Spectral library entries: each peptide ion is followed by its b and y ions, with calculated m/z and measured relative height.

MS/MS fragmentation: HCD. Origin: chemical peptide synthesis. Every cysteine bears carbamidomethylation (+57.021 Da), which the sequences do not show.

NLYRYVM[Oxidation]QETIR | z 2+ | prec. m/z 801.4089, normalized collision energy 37
<175.119, 100> [y1+], <228.134, 61> [b2+], <389.251, 43> [y3+], <547.299, 31> [b4+], <809.430, 30> [b6+],
<892.456, 24> [y7+], <646.352, 21> [y5+], <391.198, 19> [b3+], <288.203, 14> [y2+], <793.387, 13> [y6+],
<710.362, 12> [b5+], <518.293, 9> [y4+], <956.466, 9> [b7+], <1055.519, 8> [y8+]

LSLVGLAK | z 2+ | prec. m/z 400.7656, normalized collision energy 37
<218.150, 100> [y2+], <388.255, 98> [y4+], <201.123, 70> [b2+], <147.113, 61> [y1+], <487.324, 51> [y5+],
<687.440, 33> [y7+], <331.234, 26> [y3+], <600.408, 23> [y6+], <470.297, 8> [b5+], <244.166, 1> [y5++],
<314.207, 1> [b3+]

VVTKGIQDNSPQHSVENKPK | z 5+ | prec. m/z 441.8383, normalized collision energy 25
<582.312, 100> [y10++], <669.680, 42> [y18+++], <625.828, 39> [y11++], <199.144, 27> [b2+], <740.363, 27> [y13++],
<469.756, 25> [y8++], <388.544, 21> [y10+++], <682.849, 21> [y12++], <533.786, 17> [y9++], <244.166, 17> [y2+],
<147.113, 16> [y1+], <243.655, 11> [y4++], <401.227, 7> [y7++]

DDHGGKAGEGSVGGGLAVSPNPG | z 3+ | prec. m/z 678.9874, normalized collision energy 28
<173.092, 100> [y2+], <733.337, 42> [b17++], <931.935, 30> [b21++], <826.387, 27> [b19++], <782.871, 25> [b18++],
<384.188, 22> [y4+], <697.818, 20> [b16++], <641.276, 9> [b15++], <471.220, 7> [y5+], <287.135, 5> [y3+],
<1110.481, 3> [b12+], <555.744, 3> [b12++]

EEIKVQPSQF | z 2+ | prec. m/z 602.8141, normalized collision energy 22
<478.230, 100> [y4+], <727.398, 50> [b6+], <166.086, 19> [y1+], <294.145, 19> [y2+], <911.483, 17> [b8+],
<259.092, 14> [b2+], <946.536, 13> [y8+], <833.452, 13> [y7+], <520.275, 13> [b9++], <606.288, 10> [y5+],
<1039.542, 9> [b9+], <599.340, 8> [b5+], <372.177, 5> [b3+], <705.357, 4> [y6+], <381.177, 4> [y3+],
<456.245, 4> [b8++], <824.451, 3> [b7+], <500.271, 2> [b4+], <412.729, 1> [b7++], <473.771, 1> [y8++]

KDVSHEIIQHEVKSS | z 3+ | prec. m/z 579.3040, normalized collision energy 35
<658.833, 100> [b11++], <348.669, 85> [b6++], <708.367, 78> [b12++], <193.082, 70> [y2+], <686.347, 68> [y6+],
<321.177, 66> [y3+], <696.331, 64> [b6+], <809.415, 55> [b7+], <405.211, 53> [b7++], <594.312, 47> [b10++],
<697.357, 46> [y12++], <804.405, 44> [y14++], <567.289, 41> [b5+], <549.288, 38> [y5+], <420.245, 33> [y4+],
<746.891, 32> [y13++], <106.050, 32> [y1+], <1050.558, 31> [b9+], <922.499, 31> [b8+], <653.841, 31> [y11++],
<343.677, 27> [y6++], <284.148, 26> [b5++], <525.783, 24> [b9++], <927.489, 23> [y8+], <244.129, 22> [b2+],
<343.198, 19> [b3+], <772.415, 18> [b13++], <814.405, 18> [y7+], <461.753, 17> [b8++], <430.230, 12> [b4+],
<1040.573, 12> [y9+], <464.248, 11> [y8++], <1169.616, 10> [y10+], <585.312, 9> [y10++], <520.790, 7> [y9++]

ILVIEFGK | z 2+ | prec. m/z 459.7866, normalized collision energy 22
<692.398, 100> [y6+], <227.175, 53> [b2+], <593.329, 25> [y5+], <805.482, 16> [y7+], <326.244, 7> [b3+],
<480.245, 7> [y4+], <351.203, 4> [y3+], <346.703, 4> [y6++], <403.245, 2> [y7++], <204.134, 1> [y2+],
<439.328, 1> [b4+], <147.113, 1> [y1+], <568.370, 1> [b5+], <297.168, 1> [y5++]